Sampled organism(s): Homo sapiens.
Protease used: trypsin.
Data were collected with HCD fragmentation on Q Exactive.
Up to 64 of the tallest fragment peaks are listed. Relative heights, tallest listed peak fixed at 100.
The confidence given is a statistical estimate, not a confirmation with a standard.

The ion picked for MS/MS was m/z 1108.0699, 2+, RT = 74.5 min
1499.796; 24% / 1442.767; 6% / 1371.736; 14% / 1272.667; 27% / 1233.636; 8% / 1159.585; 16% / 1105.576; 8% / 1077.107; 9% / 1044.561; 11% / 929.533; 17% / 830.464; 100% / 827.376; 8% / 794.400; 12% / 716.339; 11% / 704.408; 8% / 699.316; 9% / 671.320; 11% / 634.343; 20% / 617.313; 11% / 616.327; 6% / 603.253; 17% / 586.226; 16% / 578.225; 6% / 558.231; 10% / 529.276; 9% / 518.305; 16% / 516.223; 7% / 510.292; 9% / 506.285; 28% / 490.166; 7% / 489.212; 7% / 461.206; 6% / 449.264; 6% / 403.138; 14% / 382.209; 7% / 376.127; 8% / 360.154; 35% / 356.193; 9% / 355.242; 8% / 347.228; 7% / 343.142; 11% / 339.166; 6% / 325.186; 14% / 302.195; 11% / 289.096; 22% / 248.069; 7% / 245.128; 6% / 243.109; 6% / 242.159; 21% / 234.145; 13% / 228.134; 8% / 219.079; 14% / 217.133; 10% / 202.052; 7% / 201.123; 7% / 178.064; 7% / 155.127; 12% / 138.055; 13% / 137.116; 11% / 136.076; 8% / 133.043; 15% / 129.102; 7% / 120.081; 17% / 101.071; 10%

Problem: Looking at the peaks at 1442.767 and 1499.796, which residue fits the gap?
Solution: Between the peaks lies a gap of 57.029, matching glycine (G), for which the residue mass is 57.021.

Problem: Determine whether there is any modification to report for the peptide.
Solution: Yes. The peptide carries the following: carbamidomethylation on C3 and a heavy SILAC label on K20.

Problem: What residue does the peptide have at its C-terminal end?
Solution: K = lysine.

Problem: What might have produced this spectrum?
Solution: LSC(+57.02)QNLGAVLDDVPVQGFFK(+8.01)
Confidence: 0.99

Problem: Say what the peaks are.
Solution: 830.464 y7; 506.285 y4; 1272.667 y11; 1499.796 y14; 289.096 int(C(+57.02)Q); 634.343 y5; 603.253 b5; 929.533 y8; 120.081 F immonium; 586.226 b5-NH3; 1159.585 y10; 133.043 C(cam) immonium; 1371.736 y12; 325.186 int(PVQ); 403.138 int(C(+57.02)QN); 155.127 y1; 1044.561 y9; 716.339 b6; 302.195 y2; 343.142 b3-H2O; 137.116 y1-H2O; 617.313 y5-NH3; 101.071 Q immonium; 699.316 b6-NH3; 356.193 int(QNL); 529.276 int(PVQGF); 228.134 int(NL); 376.127 int(SC(+57.02)Q); 827.376 b8-NH3; 489.212 b4; 248.069 int(SC(+57.02)); 382.209 int(PVQG); 201.123 b2; 516.223 int(C(+57.02)QNL); 449.264 y3; 1442.767 y13; 243.109 int(QN)

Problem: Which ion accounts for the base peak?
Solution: The ion y7 gives the peak at m/z 830.464; it corresponds to the last 7 residues (PVQGFFK), charge 1+.

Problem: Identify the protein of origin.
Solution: Protein RRP5 homolog (PDCD11, Q14690), residues 359 to 378.